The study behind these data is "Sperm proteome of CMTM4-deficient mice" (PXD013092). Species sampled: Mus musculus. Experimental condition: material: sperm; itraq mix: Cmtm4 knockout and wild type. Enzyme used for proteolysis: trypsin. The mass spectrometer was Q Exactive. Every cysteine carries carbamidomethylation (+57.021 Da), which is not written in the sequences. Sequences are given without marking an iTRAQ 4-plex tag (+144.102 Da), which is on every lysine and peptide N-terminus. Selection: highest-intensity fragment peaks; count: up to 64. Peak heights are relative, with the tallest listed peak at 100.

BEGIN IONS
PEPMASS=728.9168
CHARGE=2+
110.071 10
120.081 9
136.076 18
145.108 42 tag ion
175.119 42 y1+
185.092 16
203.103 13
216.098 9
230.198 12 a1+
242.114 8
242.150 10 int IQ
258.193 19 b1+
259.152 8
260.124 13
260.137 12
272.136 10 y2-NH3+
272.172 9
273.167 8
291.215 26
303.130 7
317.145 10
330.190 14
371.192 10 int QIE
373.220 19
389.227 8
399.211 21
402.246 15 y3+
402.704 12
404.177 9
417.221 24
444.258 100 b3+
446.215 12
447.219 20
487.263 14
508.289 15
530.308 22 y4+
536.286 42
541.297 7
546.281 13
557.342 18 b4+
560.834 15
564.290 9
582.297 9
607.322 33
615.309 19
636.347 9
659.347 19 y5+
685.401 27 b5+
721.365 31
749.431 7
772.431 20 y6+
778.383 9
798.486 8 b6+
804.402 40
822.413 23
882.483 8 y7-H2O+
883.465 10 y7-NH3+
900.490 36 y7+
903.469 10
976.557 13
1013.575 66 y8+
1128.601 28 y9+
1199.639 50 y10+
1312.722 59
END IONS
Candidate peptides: {"LADIQIEQLNR": "99%"}
Elemental formula: C60[13C]3H109N18[15N]O20
Calculated monoisotopic mass: 1455.8167 Da
Precursor error: +1.6 ppm
Matched intensity: 45%
Bonds covered: 9 of 10
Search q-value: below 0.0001
Source protein: Prefoldin subunit 1 (Pfdn1, Q9CWM4)
Position in protein: 29-39
Neutral mass: 1455.819 Da